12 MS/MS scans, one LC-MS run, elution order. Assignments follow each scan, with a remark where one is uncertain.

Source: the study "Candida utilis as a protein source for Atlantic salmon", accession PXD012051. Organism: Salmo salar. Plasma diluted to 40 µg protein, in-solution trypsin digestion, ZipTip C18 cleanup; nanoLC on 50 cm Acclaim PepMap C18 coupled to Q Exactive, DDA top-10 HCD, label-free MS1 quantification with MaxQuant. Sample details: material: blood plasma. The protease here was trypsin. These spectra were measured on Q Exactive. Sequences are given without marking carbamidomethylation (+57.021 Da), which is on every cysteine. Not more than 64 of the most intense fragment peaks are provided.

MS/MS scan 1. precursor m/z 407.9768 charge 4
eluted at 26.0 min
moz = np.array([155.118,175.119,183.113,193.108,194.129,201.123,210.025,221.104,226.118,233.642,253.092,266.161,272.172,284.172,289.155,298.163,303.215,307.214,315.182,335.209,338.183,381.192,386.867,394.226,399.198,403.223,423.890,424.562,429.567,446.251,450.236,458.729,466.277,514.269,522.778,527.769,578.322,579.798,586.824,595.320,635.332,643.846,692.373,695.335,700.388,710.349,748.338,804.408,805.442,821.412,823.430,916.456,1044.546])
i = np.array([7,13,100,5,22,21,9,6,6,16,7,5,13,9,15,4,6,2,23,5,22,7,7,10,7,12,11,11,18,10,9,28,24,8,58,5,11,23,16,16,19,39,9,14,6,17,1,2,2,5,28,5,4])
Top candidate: no reliable match

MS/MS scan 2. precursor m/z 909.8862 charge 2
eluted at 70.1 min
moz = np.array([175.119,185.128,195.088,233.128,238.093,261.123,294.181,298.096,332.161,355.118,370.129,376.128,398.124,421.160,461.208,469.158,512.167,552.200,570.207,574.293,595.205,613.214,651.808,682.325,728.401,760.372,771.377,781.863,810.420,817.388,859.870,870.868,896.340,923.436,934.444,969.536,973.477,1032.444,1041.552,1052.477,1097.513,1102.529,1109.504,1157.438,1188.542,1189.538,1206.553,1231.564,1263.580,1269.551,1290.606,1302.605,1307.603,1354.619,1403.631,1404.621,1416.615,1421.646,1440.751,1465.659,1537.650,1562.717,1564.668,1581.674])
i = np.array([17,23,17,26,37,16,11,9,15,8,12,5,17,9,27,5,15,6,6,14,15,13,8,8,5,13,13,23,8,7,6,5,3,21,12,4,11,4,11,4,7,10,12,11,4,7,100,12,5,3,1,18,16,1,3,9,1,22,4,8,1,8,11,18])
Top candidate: [+43.0058]-GHCNTPGEYWLGNDR
Confidence: very likely
Theoretical neutral mass: 1817.7540 Da
Fragment assignments: 1206.553 y(10), 238.093 b(2), 461.208 y(4), 1421.646 y(12), 923.436 y(7), 1581.674 y(13), 398.124 b(3), 175.119 y(1), 1307.603 y(11), 512.167 b(4), 595.205 b(5)-H2O, 574.293 y(5), 613.214 b(5), 760.372 y(6), 1109.504 y(9), 370.129 a(3), 1404.621 y(12)-NH3, 298.096 int(HC), 859.870 y(14)++, 376.128 int(CNT), 1052.477 y(8), 1188.542 y(10)-H2O, 1403.631 y(12)-H2O

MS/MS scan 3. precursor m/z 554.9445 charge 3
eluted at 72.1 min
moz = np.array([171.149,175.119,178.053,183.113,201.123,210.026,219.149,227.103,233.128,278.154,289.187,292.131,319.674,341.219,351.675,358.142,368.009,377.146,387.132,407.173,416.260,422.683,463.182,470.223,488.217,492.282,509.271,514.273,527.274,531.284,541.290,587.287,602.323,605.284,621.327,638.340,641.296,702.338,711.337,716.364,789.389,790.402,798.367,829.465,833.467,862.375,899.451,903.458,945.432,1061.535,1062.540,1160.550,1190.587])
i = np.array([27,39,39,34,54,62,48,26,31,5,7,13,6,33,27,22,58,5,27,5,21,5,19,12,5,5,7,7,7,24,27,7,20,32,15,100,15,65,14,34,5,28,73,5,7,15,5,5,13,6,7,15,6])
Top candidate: LQPYSDELNADLQR selected as M+1
Confidence: near certain
Theoretical neutral mass: 1660.8057 Da
Fragment assignments: 175.119 y(1), 716.364 y(6), 531.284 y(4), 416.260 y(3), 602.323 y(5), 1160.550 y(10)

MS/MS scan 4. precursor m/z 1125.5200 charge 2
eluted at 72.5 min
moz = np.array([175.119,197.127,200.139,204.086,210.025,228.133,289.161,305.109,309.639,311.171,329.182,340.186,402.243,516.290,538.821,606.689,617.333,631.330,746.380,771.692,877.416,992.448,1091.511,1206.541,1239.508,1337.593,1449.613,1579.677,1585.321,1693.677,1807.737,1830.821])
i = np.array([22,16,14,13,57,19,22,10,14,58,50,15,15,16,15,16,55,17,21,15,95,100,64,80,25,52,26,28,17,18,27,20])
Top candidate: ITNINNNQMDVDMETNINR selected as M+1
Confidence: near certain
Theoretical neutral mass: 2248.0212 Da
Fragment assignments: 992.448 y(8), 877.416 y(7), 1206.541 y(10), 1091.511 y(9), 311.171 b(3)-H2O, 617.333 y(5), 1337.593 y(11), 329.182 b(3), 1579.677 y(13), 1807.737 y(15), 175.119 y(1), 289.161 y(2), 746.380 y(6), 228.133 int(NI), 516.290 y(4), 197.127 b(2)-H2O, 402.243 y(3), 200.139 int(NI-CO)

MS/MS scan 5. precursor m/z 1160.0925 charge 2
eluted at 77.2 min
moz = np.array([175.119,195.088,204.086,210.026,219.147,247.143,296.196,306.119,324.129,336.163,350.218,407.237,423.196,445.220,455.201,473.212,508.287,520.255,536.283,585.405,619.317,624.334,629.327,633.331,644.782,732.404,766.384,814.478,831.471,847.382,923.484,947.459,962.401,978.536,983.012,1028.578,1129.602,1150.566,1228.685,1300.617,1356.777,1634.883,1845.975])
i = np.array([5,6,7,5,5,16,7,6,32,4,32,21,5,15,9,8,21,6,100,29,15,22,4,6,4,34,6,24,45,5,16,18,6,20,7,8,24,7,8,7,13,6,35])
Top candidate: TFSHPNYDKVTVDNDIALLR selected as M+1
Confidence: near certain
Theoretical neutral mass: 2317.1703 Da
Fragment assignments: 1845.975 y(16), 585.405 y(5), 814.478 y(7), 1129.602 y(10), 923.484 y(16)++, 445.220 a(4), 1356.777 y(12), 455.201 b(4)-H2O, 473.212 b(4), 1228.685 y(11), 1028.578 y(9), 983.012 y(17)-H2O++, 1150.566 precursor-H2O++, 962.401 b(8), 1634.883 y(14), 175.119 y(1), 847.382 b(7)

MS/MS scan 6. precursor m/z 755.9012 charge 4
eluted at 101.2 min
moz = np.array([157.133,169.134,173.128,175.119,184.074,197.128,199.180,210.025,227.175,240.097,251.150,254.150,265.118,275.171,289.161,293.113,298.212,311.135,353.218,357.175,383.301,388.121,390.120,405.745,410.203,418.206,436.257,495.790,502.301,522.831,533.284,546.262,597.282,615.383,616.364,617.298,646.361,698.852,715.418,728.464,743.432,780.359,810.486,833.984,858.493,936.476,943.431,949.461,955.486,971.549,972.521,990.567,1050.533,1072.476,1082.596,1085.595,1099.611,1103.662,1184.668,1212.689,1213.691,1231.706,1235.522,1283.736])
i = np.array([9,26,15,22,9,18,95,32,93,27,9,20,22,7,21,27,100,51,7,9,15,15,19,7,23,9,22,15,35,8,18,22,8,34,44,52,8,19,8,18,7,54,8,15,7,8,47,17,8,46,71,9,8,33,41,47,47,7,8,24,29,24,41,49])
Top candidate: IHKVQDVGLLQPVGVTVYEYYAQENR selected as M+2
Confidence: near certain
Theoretical neutral mass: 3017.5611 Da
Fragment assignments: 780.359 y(6), 617.298 y(5), 943.431 y(7), 616.364 b(11)++, 1235.522 y(9), 1072.476 y(8), 1213.691 b(11)-H2O, 1231.706 b(11), 546.262 y(4), 175.119 y(1), 265.118 y(4)-NH3++, 289.161 y(2), 254.150 int(PVG), 949.461 y(16)-H2O++, 833.984 b(16)-H2O++, 495.790 b(9)++, 251.150 b(2), 990.567 b(9), 418.206 y(3), 1103.662 b(10), 353.218 int(PVGV)

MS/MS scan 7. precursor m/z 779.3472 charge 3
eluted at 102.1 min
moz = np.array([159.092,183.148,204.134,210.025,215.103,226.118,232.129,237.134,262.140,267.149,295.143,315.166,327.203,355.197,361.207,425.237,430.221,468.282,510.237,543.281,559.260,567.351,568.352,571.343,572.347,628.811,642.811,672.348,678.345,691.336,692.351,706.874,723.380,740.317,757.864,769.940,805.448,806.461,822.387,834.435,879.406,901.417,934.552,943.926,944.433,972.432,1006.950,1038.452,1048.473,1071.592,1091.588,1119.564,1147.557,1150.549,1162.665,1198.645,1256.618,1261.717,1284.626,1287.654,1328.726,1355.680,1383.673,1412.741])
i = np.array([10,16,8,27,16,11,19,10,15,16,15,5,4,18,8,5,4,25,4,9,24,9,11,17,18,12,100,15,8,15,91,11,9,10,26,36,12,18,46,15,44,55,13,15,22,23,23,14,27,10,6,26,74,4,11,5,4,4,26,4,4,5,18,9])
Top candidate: RCLEINDFVHVMENEGCVN selected as M+1
Confidence: near certain
Theoretical neutral mass: 2334.0191 Da
Fragment assignments: 642.811 b(10)++, 692.351 b(11)++, 1147.557 b(9), 901.417 b(7), 822.387 b(13)++, 879.406 b(14)++, 1048.473 b(8), 1284.626 b(10), 757.864 b(12)++, 1119.564 a(9), 559.260 b(4), 972.432 b(16)++, 944.433 b(15)++ isotope, 232.129 y(2), 1383.673 b(11), 215.103 y(2)-NH3, 943.926 b(15)++, 672.348 b(5), 237.134 int(VH), 1355.680 a(11), 430.221 b(3), 1256.618 a(10)

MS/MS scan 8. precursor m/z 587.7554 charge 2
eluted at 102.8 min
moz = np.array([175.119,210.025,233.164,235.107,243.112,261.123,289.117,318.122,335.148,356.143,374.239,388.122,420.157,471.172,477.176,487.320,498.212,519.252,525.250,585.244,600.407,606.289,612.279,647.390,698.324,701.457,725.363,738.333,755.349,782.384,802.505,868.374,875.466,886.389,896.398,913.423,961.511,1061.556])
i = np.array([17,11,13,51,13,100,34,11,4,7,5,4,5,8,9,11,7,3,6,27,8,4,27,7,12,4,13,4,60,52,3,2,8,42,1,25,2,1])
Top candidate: [+26.0157]-DFMGLSYCR
Confidence: very likely
Theoretical neutral mass: 1173.4947 Da
Fragment assignments: 261.123 a(2), 755.349 y(6), 886.389 y(7), 289.117 b(2), 585.244 y(4), 175.119 y(1), 698.324 y(5), 318.122 y(2)-NH3, 477.176 b(4), 498.212 y(3), 420.157 b(3), 335.148 y(2), 868.374 y(7)-H2O

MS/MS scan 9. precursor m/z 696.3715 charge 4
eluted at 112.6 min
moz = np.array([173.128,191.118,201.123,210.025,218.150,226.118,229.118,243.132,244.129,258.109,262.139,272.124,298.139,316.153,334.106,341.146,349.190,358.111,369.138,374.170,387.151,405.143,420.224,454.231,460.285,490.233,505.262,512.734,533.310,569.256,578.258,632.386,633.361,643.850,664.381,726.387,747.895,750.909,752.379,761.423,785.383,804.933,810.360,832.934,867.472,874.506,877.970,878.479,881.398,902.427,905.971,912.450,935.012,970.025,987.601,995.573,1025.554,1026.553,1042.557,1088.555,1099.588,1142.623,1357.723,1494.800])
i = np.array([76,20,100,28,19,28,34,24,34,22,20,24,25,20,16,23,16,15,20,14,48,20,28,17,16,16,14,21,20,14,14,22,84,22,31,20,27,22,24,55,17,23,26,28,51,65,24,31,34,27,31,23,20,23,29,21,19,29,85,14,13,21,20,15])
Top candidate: N[+0.9840]GVDLSIGSALFLHNTFKPHPEFLK
Confidence: very likely
Theoretical neutral mass: 2781.4490 Da
Fragment assignments: 633.361 y(5), 867.472 y(7), 387.151 b(4), 244.129 a(3), 878.479 y(14)++ isotope, 747.895 y(12)++, 298.139 int(DLS-H2O), 877.970 y(14)++, 272.124 b(3), 970.025 y(16)++, 1142.623 y(9), 995.573 y(8), 1357.723 y(11), 369.138 b(4)-H2O, 316.153 int(DLS), 1494.800 y(12), 569.256 b(6)-H2O, 374.170 int(PEF)

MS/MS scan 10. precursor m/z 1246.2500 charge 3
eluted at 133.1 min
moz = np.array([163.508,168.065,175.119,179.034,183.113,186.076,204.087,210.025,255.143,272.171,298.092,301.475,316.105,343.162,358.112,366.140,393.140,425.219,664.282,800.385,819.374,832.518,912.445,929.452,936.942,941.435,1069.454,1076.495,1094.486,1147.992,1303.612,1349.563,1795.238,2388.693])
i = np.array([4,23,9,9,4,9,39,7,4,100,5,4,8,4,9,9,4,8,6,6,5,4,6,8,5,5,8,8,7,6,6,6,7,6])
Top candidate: YGGDADAGELREDILDINSEADLNLFEGDIAGDPR selected as M+1
Confidence: toss-up
Fragment assignments: 272.171 y(2), 175.119 y(1), 1076.495 y(10), 1094.486 b(21)-NH3++, 1303.612 y(12), 1349.563 b(13), 800.385 y(8), 393.140 b(4), 343.162 int(DIN), 255.143 y(2)-NH3

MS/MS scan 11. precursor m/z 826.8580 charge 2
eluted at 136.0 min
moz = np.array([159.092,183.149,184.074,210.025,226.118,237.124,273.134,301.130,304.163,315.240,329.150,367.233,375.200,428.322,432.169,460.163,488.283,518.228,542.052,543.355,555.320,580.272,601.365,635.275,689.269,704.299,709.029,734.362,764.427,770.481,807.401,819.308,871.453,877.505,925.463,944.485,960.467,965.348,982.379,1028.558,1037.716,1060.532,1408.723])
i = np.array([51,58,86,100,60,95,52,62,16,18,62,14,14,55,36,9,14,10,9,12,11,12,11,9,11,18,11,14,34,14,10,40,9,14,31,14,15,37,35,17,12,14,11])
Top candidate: NWMNSADYVAATYF
Confidence: likely
Fragment assignments: 329.150 y(2), 301.130 b(2), 273.134 a(2), 159.092 immonium W, 819.308 b(7), 965.348 b(8)-NH3, 432.169 b(3), 982.379 b(8)

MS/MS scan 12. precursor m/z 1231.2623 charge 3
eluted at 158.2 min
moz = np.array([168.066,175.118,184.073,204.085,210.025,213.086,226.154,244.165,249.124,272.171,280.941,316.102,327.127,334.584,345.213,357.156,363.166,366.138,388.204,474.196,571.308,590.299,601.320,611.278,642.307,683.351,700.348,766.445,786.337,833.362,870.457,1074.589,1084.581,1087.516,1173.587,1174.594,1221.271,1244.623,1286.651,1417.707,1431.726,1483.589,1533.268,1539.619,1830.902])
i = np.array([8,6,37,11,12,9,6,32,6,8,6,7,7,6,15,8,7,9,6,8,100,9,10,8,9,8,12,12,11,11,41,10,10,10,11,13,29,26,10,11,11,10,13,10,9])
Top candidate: AYQLNSVSELPDNFM[+15.9949]EVTDYLCTLGLEPETPK selected as M+2
Confidence: likely
Next best: AYQLNSVSELPDN[+0.9840]FM[+15.9949]EVTDYLCTLGLEPETPK selected as M+1 - long shot
Deamidation and a 13C precursor both add about 1 Da.
Fragment assignments, assuming the first: 571.308 y(5), 870.457 y(8), 244.165 y(2), 1244.623 y(11), 345.213 y(3), 700.348 y(6), 1084.581 y(10), 213.086 int(PD), 590.299 b(5), 474.196 int(PDNF), 327.127 int(PDN), 363.166 b(3), 226.154 y(2)-H2O